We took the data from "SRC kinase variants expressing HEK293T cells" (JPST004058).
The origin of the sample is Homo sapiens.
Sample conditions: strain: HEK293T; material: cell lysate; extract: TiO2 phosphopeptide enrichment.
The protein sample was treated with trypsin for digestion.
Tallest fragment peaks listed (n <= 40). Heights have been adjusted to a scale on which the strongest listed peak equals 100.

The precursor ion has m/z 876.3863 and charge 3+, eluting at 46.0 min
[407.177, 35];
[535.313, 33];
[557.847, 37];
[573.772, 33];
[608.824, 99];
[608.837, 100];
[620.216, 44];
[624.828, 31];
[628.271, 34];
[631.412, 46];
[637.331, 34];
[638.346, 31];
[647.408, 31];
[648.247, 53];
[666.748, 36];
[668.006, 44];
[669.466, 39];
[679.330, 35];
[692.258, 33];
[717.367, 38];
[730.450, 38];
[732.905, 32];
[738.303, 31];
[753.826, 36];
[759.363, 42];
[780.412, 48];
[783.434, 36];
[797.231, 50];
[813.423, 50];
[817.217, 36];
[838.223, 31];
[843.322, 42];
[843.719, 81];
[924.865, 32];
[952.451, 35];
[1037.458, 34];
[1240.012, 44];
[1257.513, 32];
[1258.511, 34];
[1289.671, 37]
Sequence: IGEEQS[+79.9663]AEDAEDGPPELLFIHGGH, probability 90%
Mods: phosphorylation on S6
Chemical formula: C110H164N29O44P
Calculated mass: 2626.1225 Da
Cleavages seen: 7 of 23
Protein's organism: Homo sapiens
Precursor neutral mass: 2626.137 Da
Peptide ends: one end was not made by the enzyme
Peak labels: y11++ = 608.824, parent-H3PO4+++ = 843.719, y7+ = 780.412, y14++ = 759.363, y4+ = 407.177, y18++ = 952.451, y12++ = 637.331, y23++ = 1257.513